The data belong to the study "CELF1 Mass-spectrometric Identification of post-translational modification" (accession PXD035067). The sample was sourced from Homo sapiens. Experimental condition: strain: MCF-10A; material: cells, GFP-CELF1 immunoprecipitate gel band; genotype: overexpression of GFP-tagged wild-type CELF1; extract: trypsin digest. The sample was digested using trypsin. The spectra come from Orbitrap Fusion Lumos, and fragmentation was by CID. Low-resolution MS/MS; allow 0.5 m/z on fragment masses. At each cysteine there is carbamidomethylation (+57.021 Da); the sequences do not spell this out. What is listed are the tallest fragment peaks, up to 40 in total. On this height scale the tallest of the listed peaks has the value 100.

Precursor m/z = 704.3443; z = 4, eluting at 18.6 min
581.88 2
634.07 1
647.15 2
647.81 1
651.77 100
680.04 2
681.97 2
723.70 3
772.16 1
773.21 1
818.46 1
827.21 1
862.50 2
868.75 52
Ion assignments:
581.88 y10++
723.70 y13++
Interpretation: VLPGMHHPIQMKPADSEKN[+0.9840]NAVEDR, probability 20%; alternatively VLPGMHHPIQMKPADSEKNN[+0.9840]AVEDR, probability 15%
Observed mass: 2813.348 Da